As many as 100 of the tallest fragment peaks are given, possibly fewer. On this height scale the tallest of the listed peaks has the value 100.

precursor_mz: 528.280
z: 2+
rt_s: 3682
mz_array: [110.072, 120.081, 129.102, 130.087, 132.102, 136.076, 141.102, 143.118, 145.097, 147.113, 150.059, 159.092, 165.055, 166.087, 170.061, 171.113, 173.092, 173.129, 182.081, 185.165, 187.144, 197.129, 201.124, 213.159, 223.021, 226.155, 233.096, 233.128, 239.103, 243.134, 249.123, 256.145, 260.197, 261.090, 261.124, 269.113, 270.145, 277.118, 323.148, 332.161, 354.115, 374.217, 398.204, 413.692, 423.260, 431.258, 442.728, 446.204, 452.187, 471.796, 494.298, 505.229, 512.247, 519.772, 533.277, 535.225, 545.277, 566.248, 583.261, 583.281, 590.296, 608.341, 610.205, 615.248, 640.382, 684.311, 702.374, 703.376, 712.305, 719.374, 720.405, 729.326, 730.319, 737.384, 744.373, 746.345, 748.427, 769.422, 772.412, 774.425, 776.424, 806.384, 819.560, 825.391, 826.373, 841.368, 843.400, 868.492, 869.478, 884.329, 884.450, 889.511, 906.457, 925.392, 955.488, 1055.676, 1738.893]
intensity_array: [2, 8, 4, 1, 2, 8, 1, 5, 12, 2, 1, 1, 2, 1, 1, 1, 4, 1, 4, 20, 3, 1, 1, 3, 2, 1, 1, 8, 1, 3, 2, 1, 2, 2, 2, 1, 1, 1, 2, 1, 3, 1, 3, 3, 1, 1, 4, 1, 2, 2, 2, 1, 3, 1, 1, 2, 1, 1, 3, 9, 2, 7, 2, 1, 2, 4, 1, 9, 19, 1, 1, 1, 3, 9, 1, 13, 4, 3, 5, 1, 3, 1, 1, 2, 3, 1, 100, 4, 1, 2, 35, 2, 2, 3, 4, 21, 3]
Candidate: VIPYANHEL
Est. probability: 99%
Theoretical neutral mass: 1054.5447 Da
Share of listed intensity explained: 48%
Protein match: BLOC-2 complex member HPS3 (HPS3, Q969F9)
Protein positions: 919-927
Observed mass: 1054.545 Da
Ion assignments:
ion	m/z
immonium H	110.072
y1	132.102
immonium Y	136.076
a2	185.165
b2	213.159
int(PY-CO)	233.128
y2-H2O	243.134
int(PY)	261.124
int(ANH)	323.148
int(PYA)	332.161
y3	398.204
y7-NH3++	413.692
int(PYAN)	446.204
int(ANHE)	452.187
y4	512.247
precursor-NH3++	519.772
int(PYANH)	583.261
y5	583.281
int(PYANHE)	712.305
y6-NH3	729.326
y6	746.345
y7-H2O	825.391
y7-NH3	826.373
y7	843.400
b8-H2O	906.457

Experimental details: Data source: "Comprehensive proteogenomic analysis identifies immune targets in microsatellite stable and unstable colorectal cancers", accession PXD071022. The sample analysed here came from Homo sapiens. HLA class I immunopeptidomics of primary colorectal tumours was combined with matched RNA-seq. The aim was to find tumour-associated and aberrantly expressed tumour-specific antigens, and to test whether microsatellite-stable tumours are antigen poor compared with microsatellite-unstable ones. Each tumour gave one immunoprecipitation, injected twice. Sample conditions: material: primary tumor tissue (colon); clinical group: colorectal adenocarcinoma; extract: HLA class I peptides (W6/32 immunoprecipitation). A protease was not used on the sample before the peptides were measured. Acquisition instrument: Orbitrap Ascend.